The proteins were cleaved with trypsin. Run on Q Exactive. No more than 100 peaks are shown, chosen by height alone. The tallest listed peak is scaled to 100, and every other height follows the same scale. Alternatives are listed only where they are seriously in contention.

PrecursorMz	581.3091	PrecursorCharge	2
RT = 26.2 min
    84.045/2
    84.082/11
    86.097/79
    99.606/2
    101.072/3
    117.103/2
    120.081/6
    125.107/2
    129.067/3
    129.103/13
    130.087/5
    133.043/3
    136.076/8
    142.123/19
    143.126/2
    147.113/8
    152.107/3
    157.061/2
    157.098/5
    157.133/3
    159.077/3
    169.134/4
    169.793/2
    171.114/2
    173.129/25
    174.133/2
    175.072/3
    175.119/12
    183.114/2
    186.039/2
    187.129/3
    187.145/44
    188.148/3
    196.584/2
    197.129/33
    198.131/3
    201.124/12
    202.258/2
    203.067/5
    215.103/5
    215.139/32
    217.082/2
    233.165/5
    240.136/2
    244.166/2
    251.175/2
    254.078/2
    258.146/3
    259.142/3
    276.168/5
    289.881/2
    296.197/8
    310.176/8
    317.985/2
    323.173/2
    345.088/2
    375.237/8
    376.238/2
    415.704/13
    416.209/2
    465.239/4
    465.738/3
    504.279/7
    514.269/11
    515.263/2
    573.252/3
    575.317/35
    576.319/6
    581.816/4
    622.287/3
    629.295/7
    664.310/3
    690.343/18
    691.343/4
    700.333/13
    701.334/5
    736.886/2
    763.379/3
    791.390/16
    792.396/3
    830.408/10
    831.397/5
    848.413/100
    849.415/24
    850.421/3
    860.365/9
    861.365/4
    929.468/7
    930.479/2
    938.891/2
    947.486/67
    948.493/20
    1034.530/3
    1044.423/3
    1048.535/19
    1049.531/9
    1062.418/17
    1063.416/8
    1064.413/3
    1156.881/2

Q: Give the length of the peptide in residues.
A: Residues: 11.

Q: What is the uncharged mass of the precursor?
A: By the relation M = (m/z − 1.00728) × 2, M is 1160.604 Da.

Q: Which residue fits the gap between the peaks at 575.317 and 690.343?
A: The peaks are 115.026 apart, matching aspartate (D) with residue mass 115.027.

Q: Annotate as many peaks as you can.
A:
ion	m/z
y1	175.119
y2	276.168
y3	375.237
y4	504.279
y5	575.317
y6	690.343
y7	791.390
y8	848.413
y9	947.486
y10	1048.535
b2	215.139
y2-NH3	259.142
y8-H2O	830.408
y8-H2O²⁺	415.704
y9-H2O	929.468
y9-H2O²⁺	465.239
b2-H2O	197.129
b3-H2O	296.197
a2	187.145
internal-VG-CO	129.103
internal-VG	157.098
internal-GT	159.077
internal-TV-CO	173.129
internal-TV-H2O	183.114
internal-TV	201.124
internal-TD	217.082
internal-TVG-H2O	240.136
internal-TVG	258.146
Imm-E-H2O	84.045
Imm-L/I	86.097
internal-TV-CO M+1	174.133
a2 M+1	188.148
b2-H2O M+1	198.131
y3 M+1	376.238
y8-H2O²⁺ M+1	416.209
y9-H2O²⁺ M+1	465.738
y5 M+1	576.319
y6 M+1	691.343
y7 M+1	792.396
y8 M+1	849.415
y8 M+2	850.421
y9-H2O M+1	930.479
y9 M+1	948.493
y10 M+1	1049.531

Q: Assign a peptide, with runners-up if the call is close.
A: ITVGTDAEVTR
How sure: 0.99
Other contenders: nothing close

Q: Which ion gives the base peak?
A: m/z 848.413 represents y8, namely the last 8 residues (GTDAEVTR), charge 1+.

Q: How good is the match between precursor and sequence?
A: We calculate m/z 581.3091, so the error is -0.1 ppm.

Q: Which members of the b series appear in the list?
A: b2.